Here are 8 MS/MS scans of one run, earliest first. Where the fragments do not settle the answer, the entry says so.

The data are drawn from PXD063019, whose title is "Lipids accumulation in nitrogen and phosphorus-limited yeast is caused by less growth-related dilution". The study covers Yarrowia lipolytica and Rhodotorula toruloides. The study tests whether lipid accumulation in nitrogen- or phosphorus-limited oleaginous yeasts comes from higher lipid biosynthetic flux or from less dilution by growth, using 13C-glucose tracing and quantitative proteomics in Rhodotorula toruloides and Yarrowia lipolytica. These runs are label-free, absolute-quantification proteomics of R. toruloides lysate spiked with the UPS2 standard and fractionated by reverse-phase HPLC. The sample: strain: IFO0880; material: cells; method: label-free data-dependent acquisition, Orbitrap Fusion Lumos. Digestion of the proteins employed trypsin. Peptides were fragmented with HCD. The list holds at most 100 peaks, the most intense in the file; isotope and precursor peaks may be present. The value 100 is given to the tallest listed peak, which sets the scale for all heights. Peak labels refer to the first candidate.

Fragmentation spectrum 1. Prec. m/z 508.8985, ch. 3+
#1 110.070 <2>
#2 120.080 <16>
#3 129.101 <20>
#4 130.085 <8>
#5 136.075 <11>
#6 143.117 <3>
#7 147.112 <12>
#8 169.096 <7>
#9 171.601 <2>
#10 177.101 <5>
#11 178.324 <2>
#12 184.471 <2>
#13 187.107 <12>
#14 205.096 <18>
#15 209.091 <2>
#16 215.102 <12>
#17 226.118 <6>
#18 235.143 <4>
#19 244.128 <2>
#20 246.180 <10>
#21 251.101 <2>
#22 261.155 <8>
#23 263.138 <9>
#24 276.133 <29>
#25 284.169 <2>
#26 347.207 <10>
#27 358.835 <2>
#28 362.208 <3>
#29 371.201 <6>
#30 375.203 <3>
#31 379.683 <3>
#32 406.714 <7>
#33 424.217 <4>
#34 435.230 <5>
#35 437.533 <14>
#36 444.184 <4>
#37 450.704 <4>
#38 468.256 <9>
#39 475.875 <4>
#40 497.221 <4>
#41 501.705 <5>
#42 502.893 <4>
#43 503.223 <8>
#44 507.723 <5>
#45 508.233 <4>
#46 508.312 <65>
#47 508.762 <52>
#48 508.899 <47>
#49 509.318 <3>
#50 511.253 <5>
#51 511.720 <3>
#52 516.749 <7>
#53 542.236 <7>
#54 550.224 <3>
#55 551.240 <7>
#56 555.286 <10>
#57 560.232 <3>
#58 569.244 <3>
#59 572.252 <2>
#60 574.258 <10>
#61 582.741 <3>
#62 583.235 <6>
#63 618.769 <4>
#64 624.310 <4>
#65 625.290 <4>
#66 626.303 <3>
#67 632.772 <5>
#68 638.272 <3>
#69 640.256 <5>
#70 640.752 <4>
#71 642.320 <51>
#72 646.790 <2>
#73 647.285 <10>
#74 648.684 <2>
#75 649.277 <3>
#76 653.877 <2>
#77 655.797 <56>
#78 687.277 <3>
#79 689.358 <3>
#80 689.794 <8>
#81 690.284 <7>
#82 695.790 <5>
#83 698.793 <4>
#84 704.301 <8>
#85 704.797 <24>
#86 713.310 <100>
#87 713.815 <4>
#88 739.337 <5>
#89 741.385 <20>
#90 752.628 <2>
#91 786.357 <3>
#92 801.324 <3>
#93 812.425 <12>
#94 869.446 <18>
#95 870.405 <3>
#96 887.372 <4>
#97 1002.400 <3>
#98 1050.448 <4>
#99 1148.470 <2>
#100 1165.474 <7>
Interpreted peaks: 713.310 [y11²⁺] | 655.797 [y10²⁺] | 508.899 [parent³⁺] | 704.797 [y11-NH3²⁺] | 129.101 [y1-H2O] | 437.533 [y10³⁺] | 147.112 [y1] | 215.102 [b2] | 187.107 [a2] | 136.075 [immonium Y] | 647.285 [y10-NH3²⁺] | 574.258 [y9²⁺] | 503.223 [parent-NH3³⁺] | 261.155 [y2] | 689.794 [b11²⁺] | 704.301 [y11-H2O²⁺] | 130.085 [y1-NH3] | 551.240 [b9²⁺] | 542.236 [b9-H2O²⁺] | 516.749 [y8²⁺] | 511.253 [y4] | 632.772 [b10²⁺] | 739.337 [y6] | 450.704 [b7²⁺] | 625.290 [y5] | 713.815 [y11²⁺ M+1] | 502.893 [parent-H2O³⁺] | 475.875 [y11³⁺] | 424.217 [y3] | 786.357 [b6] | 550.224 [DYDR internal] | 251.101 [SY internal] | 646.790 [y10-H2O²⁺] | 244.128 [y2-NH3] | 110.070 [immonium H]
Suggested sequence: VDYDRHNNSYNK
Reliability: 99%
Formula: C64H93N21O23
Theoretical neutral mass: 1523.6753 Da
Precursor error: -1.1 ppm
Matched intensity: 46%
Bond coverage: 10 of 11

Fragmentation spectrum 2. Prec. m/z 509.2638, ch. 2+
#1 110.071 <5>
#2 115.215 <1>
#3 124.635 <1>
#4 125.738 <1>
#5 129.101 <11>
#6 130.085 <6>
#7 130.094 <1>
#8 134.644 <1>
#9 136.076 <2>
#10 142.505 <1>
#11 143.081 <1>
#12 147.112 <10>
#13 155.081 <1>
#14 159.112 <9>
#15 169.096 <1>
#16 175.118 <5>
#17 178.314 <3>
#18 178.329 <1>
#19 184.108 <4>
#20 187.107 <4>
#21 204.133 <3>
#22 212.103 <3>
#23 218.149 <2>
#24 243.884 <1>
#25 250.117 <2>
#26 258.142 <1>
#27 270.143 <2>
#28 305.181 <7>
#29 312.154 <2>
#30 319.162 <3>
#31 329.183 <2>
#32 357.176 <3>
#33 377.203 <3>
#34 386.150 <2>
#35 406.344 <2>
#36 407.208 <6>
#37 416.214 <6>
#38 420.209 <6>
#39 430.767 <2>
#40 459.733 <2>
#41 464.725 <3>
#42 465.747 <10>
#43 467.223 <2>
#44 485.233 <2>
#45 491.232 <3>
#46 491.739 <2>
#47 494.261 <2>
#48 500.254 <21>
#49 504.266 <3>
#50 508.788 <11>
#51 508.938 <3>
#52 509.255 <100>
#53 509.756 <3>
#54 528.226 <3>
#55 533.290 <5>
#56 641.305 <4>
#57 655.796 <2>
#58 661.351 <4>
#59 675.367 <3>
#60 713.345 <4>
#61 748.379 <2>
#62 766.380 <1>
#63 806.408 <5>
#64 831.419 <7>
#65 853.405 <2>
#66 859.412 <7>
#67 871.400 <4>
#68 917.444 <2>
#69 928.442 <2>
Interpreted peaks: 500.254 [parent-H2O²⁺] | 129.101 [y1-H2O] | 465.747 [y9²⁺] | 147.112 [y1] | 159.112 [a2] | 305.181 [y3] | 831.419 [y8] | 420.209 [y4] | 407.208 [y8-H2O²⁺] | 416.214 [y8²⁺] | 130.085 [y1-NH3] | 533.290 [y5] | 661.351 [y6] | 187.107 [b2] | 713.345 [b7] | 357.176 [b4] | 485.233 [b5] | 748.379 [y7] | 218.149 [y2] | 467.223 [b5-H2O] | 853.405 [b9-H2O] | 329.183 [a4] | 270.143 [b3] | 258.142 [y5-H2O²⁺] | 169.096 [b2-H2O]
Suggested sequence: SVT[Dehydrated]SQIDSAK
Reliability: 85%
Formula: C42H72N12O17
Theoretical neutral mass: 1016.5138 Da
Precursor error: -0.8 ppm
Matched intensity: 38%
Bond coverage: 9 of 9

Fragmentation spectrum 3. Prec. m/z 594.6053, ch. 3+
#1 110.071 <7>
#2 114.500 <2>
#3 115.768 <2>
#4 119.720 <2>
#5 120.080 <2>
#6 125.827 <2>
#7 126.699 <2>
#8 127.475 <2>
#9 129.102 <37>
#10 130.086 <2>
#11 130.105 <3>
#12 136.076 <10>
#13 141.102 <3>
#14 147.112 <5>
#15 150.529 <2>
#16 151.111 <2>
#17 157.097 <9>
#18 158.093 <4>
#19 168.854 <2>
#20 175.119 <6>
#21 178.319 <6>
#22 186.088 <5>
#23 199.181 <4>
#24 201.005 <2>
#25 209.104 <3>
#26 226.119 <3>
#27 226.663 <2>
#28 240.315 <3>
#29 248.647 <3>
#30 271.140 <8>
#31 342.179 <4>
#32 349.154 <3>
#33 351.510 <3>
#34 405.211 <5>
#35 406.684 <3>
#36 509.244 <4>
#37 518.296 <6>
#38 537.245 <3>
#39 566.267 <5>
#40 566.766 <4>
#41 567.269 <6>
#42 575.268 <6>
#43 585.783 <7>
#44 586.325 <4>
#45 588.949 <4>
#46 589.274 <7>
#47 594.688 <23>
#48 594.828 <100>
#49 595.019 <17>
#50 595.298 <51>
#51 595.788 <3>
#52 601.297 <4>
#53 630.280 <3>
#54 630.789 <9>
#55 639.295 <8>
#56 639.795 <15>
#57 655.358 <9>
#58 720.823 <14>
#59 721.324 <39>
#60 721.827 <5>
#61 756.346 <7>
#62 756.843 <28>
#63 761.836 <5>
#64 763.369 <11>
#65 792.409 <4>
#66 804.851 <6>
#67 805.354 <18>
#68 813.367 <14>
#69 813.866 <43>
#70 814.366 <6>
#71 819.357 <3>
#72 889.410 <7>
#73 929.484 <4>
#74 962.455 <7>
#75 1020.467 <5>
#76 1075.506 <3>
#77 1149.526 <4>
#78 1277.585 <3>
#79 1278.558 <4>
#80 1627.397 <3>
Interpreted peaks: 129.102 [a2] | 720.823 [y10²⁺] | 813.367 [y12²⁺] | 136.076 [immonium Y] | 655.358 [y5] | 630.789 [y9-NH3²⁺] | 157.097 [b2] | 271.140 [b3] | 639.295 [y9²⁺] | 756.346 [y11²⁺] | 110.071 [immonium H] | 804.851 [y12-NH3²⁺] | 175.119 [y1] | 518.296 [y4] | 1020.467 [y7] | 405.211 [y3] | 566.267 [y8-NH3²⁺] | 342.179 [b4] | 566.766 [y8-NH3²⁺ M+1] | 158.093 [y1-NH3] | 792.409 [y6] | 1277.585 [y9] | 130.105 [a2 M+1] | 630.280 [y9-H2O²⁺] | 349.154 [NAY internal]
Suggested sequence: GVNAYEQC[Nethylmaleimide]HHLTER
Reliability: 98%
Formula: C75H112N24O25S
Theoretical neutral mass: 1780.7951 Da
Precursor error: -0.6 ppm
Matched intensity: 28%
Bond coverage: 10 of 13

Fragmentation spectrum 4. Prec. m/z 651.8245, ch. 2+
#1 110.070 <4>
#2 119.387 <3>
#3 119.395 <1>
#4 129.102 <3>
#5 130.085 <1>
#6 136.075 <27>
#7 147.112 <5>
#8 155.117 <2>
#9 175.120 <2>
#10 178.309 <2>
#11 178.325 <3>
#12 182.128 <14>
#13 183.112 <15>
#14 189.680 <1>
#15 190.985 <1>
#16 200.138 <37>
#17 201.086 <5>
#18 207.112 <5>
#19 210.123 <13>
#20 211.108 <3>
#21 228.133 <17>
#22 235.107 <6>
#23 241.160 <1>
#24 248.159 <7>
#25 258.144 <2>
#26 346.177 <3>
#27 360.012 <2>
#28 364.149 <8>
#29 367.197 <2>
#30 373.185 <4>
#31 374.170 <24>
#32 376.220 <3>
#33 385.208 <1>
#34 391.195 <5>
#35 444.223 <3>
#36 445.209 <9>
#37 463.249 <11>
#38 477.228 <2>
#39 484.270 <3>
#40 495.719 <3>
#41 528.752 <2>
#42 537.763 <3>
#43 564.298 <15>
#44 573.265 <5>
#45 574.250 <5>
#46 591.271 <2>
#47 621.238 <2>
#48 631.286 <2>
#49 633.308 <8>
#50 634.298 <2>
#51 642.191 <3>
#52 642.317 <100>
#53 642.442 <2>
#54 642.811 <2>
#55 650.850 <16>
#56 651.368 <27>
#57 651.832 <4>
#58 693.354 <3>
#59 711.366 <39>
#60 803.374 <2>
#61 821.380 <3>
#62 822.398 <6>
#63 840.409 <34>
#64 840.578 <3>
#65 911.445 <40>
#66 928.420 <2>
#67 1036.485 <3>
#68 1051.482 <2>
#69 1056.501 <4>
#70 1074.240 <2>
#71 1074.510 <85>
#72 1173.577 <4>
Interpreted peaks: 642.317 [parent-H2O²⁺] | 1074.510 [y9] | 911.445 [y8] | 711.366 [y6] | 200.138 [a2] | 840.409 [y7] | 136.075 [immonium Y] | 374.170 [b3-NH3] | 228.133 [b2] | 564.298 [y5] | 210.123 [b2-H2O] | 463.249 [y4] | 445.209 [b4-NH3] | 364.149 [YAE internal] | 248.159 [y2] | 822.398 [y7-H2O] | 235.107 [YA internal] | 201.086 [AE internal] | 574.250 [b5-NH3] | 391.195 [b3] | 147.112 [y1] | 207.112 [YA-CO internal] | 573.265 [b5-H2O] | 373.185 [b3-H2O] | 1056.501 [y9-H2O] | 1173.577 [y10] | 693.354 [y6-H2O] | 129.102 [y1-H2O] | 376.220 [y3] | 444.223 [b4-H2O] | 211.108 [b2-NH3] | 537.763 [y9²⁺] | 821.380 [b7-H2O] | 1036.485 [b9-H2O] | 591.271 [b5] | 528.752 [y9-H2O²⁺] | 130.085 [y1-NH3]
Suggested sequence: QVYAEFTSQTK at M+1
Reliability: 99%
Formula: C58H88N14O20
Theoretical neutral mass: 1300.6299 Da
Matched intensity: 79%
Bond coverage: 10 of 10

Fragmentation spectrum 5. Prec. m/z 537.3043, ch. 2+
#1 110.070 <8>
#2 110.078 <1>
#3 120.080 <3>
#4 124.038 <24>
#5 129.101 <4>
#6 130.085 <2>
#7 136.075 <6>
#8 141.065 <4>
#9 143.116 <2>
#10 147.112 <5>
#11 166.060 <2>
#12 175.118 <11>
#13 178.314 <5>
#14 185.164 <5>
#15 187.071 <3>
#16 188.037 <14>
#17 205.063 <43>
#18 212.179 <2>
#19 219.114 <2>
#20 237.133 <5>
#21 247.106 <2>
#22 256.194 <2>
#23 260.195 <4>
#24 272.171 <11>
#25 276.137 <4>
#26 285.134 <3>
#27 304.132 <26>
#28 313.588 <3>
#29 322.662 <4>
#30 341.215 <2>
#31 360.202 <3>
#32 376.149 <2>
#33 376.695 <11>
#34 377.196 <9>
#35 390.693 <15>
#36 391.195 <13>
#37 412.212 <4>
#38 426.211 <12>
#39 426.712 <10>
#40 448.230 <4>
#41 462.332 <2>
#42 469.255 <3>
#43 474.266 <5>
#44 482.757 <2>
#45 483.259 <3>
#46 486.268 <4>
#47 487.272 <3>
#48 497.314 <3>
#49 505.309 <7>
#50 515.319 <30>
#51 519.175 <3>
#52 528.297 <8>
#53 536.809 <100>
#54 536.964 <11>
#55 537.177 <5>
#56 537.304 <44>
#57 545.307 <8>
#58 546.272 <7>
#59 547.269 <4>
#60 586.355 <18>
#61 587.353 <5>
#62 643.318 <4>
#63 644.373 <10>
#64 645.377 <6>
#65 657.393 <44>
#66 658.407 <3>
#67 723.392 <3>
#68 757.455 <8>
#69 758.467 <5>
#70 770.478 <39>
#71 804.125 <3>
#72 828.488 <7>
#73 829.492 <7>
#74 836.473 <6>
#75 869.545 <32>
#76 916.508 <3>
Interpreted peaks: 537.304 [parent²⁺] | 657.393 [y7] | 205.063 [b2] | 770.478 [y8] | 869.545 [y9] | 515.319 [y5] | 304.132 [b3] | 586.355 [y6] | 528.297 [parent-H2O²⁺] | 505.309 [parent-CH4SO²⁺] | 147.112 [y1] | 587.353 [y6 M+1] | 276.137 [a3] | 141.065 [b2-CH4SO] | 129.101 [y1-H2O] | 260.195 [y2] | 130.085 [y1-NH3]
Suggested sequence: GM[Oxidation]VIAAPGTIK
Reliability: 99%
Formula: C47H84N12O14S
Theoretical neutral mass: 1072.5951 Da
Precursor error: -0.9 ppm
Matched intensity: 42%
Bond coverage: 7 of 10

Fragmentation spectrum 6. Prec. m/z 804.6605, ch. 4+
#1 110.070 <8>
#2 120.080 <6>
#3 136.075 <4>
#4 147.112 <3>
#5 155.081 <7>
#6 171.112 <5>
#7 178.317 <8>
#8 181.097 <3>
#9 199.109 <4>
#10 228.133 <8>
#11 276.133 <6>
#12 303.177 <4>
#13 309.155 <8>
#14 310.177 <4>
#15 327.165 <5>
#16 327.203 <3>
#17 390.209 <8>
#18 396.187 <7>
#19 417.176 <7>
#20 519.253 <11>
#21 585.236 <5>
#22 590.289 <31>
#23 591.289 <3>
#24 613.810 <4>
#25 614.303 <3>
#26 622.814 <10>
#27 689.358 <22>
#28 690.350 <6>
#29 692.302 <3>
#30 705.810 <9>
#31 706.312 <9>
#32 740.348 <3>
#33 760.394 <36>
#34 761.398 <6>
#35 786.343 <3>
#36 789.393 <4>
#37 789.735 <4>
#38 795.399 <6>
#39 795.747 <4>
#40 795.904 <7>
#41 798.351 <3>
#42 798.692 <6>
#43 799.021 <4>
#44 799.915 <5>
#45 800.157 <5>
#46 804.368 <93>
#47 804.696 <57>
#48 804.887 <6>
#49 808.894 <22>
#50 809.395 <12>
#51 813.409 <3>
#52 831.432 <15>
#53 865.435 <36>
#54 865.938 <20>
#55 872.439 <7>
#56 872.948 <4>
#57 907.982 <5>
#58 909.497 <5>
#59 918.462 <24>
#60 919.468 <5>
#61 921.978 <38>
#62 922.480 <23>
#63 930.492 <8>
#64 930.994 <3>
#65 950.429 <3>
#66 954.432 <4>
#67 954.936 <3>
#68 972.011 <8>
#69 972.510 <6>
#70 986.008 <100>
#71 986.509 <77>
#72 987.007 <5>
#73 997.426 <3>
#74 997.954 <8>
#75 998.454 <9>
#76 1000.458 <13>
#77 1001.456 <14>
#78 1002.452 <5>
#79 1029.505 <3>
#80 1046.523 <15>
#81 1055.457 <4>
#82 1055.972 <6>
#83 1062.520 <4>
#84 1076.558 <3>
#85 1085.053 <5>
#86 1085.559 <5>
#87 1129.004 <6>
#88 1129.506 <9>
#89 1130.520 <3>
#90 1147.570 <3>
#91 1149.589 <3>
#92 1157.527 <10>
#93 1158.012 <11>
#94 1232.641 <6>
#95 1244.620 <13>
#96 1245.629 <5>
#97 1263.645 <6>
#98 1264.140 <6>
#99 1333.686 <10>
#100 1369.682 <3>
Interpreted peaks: 986.008 [b17²⁺] | 986.509 [b17²⁺ M+1] | 921.978 [b16²⁺] | 760.394 [y8] | 865.435 [b15²⁺] | 590.289 [y6] | 918.462 [y10] | 922.480 [b16²⁺ M+1] | 689.358 [y7] | 808.894 [b14²⁺] | 865.938 [b15²⁺ M+1] | 831.432 [y9] | 1046.523 [y11] | 1244.620 [y13] | 809.395 [b14²⁺ M+1] | 519.253 [y5] | 622.814 [y13²⁺] | 390.209 [y4] | 110.070 [immonium H] | 309.155 [QPT-H2O internal] | 228.133 [b2] | 795.399 [b21³⁺] | 120.080 [immonium F] | 1263.645 [b23²⁺] | 276.133 [FQ internal] | 1264.140 [b23²⁺ M+1] | 761.398 [y8 M+1] | 327.165 [QPT internal] | 1085.053 [b19²⁺] | 1245.629 [y13 M+1] | 919.468 [y10 M+1] | 987.007 [b17²⁺ M+2] | 909.497 [b8] | 800.157 [parent-NH3⁴⁺] | 171.112 [AV internal] | 1085.559 [b19²⁺ M+1] | 303.177 [y3] | 613.810 [y13-H2O²⁺] | 136.075 [immonium Y] | 310.177 [b3-NH3] | 199.109 [PT internal] | 614.303 [y13-NH3²⁺] | 1147.570 [y12] | 591.289 [y6 M+1] | 327.203 [b3] | 1029.505 [y11-NH3] | 181.097 [PT-H2O internal]
Suggested sequence: VQVFQHAVGYRDTDLLQPTQSAAVAESGAR at M+1
Reliability: 99%
Formula: C139H220N42O46
Theoretical neutral mass: 3213.6167 Da
Matched intensity: 60%
Bond coverage: 17 of 29

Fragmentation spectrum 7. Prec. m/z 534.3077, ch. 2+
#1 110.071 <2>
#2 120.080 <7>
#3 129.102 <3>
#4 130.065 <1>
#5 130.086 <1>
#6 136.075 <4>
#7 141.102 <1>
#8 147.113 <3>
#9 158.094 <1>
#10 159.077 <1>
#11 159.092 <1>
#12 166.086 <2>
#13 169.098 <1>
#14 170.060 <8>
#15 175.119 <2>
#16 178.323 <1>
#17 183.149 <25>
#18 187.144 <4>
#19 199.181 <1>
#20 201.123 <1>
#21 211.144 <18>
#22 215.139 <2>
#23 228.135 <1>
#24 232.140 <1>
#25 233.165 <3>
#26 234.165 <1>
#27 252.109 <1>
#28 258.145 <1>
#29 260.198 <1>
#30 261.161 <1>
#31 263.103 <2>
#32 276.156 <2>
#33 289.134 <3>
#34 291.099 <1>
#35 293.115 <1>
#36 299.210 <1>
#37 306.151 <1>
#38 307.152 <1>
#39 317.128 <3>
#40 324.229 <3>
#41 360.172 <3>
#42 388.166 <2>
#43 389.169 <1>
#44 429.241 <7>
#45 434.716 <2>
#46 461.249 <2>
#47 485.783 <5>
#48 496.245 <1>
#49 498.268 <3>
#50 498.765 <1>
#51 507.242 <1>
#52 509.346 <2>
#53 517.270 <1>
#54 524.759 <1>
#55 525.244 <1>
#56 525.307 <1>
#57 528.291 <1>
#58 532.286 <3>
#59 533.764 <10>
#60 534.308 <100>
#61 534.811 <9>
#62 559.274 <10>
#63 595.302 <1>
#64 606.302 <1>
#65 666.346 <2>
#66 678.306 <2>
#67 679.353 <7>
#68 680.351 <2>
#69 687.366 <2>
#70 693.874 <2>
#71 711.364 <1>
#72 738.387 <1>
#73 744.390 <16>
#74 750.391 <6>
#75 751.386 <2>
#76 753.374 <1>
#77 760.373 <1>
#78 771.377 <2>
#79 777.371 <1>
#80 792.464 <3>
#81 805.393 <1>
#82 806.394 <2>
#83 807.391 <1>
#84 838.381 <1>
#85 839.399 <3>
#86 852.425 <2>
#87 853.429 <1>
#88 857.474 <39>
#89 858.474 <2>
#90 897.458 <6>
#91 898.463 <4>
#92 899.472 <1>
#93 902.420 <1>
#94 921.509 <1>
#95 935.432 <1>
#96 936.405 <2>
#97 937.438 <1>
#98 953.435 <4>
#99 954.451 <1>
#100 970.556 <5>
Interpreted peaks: 534.308 [parent²⁺] | 857.474 [y8] | 183.149 [a2] | 211.144 [b2] | 744.390 [y7] | 559.274 [y5] | 534.811 [parent²⁺ M+1] | 429.241 [y8²⁺] | 970.556 [y9] | 485.783 [y9²⁺] | 324.229 [b3] | 147.113 [y1] | 129.102 [y1-H2O] | 792.464 [b8] | 276.156 [y2] | 509.346 [b5] | 858.474 [y8 M+1] | 687.366 [y6] | 258.145 [y2-H2O] | 921.509 [b9] | 130.086 [y1-NH3] | 299.210 [IGK internal] | 525.307 [parent-H2O²⁺]
Suggested sequence: PIIGKPGEEK
Reliability: 99%
Formula: C48H82N12O15
Theoretical neutral mass: 1066.6023 Da
Precursor error: -1.3 ppm
Matched intensity: 63%
Bond coverage: 7 of 9

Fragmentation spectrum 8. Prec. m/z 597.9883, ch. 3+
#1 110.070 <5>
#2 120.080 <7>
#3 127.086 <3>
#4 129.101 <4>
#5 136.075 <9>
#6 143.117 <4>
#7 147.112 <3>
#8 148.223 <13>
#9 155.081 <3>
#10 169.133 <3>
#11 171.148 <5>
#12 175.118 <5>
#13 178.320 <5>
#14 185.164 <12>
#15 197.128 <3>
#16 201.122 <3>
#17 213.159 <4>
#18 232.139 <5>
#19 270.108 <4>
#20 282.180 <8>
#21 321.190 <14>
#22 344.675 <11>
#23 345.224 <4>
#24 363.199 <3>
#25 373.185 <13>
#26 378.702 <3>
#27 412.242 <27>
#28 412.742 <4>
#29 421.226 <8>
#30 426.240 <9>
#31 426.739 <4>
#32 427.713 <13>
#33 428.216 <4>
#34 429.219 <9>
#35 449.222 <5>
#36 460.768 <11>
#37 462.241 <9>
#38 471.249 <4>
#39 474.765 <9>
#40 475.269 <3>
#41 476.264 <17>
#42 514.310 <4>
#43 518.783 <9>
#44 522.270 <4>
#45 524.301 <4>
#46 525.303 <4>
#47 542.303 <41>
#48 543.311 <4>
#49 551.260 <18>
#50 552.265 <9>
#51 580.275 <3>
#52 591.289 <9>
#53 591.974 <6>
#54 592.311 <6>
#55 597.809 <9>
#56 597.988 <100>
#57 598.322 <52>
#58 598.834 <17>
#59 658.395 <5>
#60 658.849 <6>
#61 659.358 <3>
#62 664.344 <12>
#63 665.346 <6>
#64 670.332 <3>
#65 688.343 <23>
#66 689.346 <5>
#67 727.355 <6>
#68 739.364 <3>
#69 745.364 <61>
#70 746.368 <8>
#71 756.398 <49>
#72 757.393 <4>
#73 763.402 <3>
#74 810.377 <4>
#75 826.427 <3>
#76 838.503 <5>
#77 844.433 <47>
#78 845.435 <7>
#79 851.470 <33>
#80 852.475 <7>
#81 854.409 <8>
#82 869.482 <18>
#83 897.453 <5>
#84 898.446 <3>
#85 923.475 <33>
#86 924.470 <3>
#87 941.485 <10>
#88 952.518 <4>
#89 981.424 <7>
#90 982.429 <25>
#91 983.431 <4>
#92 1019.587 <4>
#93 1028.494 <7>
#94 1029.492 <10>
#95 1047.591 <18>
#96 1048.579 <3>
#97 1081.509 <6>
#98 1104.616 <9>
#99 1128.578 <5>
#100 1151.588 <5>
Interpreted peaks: none
Suggested sequence: none found